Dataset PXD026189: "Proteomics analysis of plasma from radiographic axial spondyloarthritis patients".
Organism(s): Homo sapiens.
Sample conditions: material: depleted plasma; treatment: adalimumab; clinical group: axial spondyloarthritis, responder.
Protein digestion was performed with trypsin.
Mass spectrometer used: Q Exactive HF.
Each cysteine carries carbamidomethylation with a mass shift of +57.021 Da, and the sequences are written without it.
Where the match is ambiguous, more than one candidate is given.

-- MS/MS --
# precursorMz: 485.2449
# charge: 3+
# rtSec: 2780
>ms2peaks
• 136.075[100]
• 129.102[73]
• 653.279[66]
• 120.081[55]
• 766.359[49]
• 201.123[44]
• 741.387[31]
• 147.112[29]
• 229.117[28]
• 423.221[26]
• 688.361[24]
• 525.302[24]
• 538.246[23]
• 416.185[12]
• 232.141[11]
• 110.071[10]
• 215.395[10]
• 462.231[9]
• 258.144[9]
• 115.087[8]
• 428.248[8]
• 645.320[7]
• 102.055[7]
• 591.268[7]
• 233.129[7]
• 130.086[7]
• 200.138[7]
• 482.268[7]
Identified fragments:
m/z 147.112: y1 +K
m/z 423.221: y3 +FQ[Deamidated]
m/z 538.246: y4 +D
m/z 653.279: y5 +D
m/z 766.359: y6 +L
m/z 200.138: b2 +AK
m/z 428.248: b4 +VQ[Deamidated]
m/z 525.302: b5 +P
m/z 688.361: b6 +Y
m/z 129.102: y1-H2O
m/z 130.086: y1-NH3
m/z 258.144: y2-H2O
m/z 201.123: int(VQ[Deamidated]-CO)
m/z 229.117: int(VQ[Deamidated])
m/z 120.081: F immonium
m/z 136.075: Y immonium
Proposed sequence: AKVQ[Deamidated]PYLDDFQ[Deamidated]K, fairly confident, 90%
Modified residues: deamidation on Q4 and deamidation on Q11; Monoisotopic mass: 1452.7137 Da; Mass error: -0.5 ppm; Protein match: Apolipoprotein A-I (APOA1, P02647); Protein positions: 119-130; Precursor neutral mass: 1452.713 Da; Order not fixed by the main ion series: A1-K2, V3-Q4, F10-Q11